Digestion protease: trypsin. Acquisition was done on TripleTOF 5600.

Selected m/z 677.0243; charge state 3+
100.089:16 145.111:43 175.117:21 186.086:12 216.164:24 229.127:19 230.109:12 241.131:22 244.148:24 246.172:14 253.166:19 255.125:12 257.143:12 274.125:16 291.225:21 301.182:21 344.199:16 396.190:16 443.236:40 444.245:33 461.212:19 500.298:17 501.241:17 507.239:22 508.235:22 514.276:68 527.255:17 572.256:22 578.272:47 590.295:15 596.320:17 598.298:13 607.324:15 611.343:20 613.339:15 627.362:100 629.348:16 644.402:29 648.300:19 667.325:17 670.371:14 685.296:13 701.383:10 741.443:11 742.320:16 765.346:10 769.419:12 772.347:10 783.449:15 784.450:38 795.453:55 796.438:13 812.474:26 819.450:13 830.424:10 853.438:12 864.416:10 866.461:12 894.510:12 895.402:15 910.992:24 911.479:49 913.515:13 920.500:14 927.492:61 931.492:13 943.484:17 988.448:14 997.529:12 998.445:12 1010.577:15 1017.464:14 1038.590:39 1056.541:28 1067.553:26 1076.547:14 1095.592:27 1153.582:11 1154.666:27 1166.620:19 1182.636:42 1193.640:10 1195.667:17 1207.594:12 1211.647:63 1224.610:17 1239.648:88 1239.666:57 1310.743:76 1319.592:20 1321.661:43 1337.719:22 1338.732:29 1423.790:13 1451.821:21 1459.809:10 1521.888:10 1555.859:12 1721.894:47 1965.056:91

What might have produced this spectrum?
1) (+144.10)-VMLRPAPEGSGVIAGGAM(+15.99)R - 99%

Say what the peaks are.
whole tag 145.111, y1+ 175.117, y5-CH4SO+ 443.236, y5+ 507.239, y6-CH4SO+ 514.276, y6+ 578.272, y7-CH4SO+ 627.362, b4+ 644.402, b5+ 741.443, y9-CH4SO+ 783.449, b6-NH3+ 795.453, y9-NH3+ 830.424, b8+ 1038.590, y12-CH4SO+ 1056.541, b9+ 1095.592, b10+ 1182.636, b11+ 1239.666, a12+ 1310.743, b12+ 1338.732, b13+ 1451.821

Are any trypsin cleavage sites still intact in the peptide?
The peptide contains none.